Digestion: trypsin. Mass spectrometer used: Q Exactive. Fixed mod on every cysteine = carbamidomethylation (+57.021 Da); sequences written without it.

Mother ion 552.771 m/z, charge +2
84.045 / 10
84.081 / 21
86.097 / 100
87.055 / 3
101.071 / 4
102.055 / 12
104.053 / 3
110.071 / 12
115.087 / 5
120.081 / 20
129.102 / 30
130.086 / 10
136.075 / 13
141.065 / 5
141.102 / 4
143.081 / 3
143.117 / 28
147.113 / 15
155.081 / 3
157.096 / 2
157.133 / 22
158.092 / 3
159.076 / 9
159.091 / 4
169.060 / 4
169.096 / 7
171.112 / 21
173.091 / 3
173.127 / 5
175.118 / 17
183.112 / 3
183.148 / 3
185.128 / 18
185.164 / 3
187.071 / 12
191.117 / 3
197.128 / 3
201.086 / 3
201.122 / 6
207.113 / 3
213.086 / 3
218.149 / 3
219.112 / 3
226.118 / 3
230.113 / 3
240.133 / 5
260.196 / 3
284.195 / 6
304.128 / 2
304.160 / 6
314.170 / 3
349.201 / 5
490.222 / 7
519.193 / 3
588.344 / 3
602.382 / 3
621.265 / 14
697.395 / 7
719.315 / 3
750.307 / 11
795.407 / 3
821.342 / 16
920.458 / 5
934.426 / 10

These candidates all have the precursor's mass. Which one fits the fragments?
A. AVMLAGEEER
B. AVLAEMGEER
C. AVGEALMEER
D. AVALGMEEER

B fits best.

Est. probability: 0.99
Marked peaks:
84.05 → Imm-E-H2O
86.10 → Imm-L/I
102.06 → Imm-E
104.05 → Imm-M
143.12 → a2
157.13 → internal LA-CO
158.09 → y1-NH3
159.08 → internal GE-CO
169.06 → internal GE-H2O
171.11 → b2
173.09 → internal AE-CO
175.12 → y1
185.13 → internal LA
187.07 → internal GE
201.09 → internal AE
284.20 → b3
304.16 → y2
314.17 → internal LAE
490.22 → y4
621.27 → y5
750.31 → y6
821.34 → y7
934.43 → y8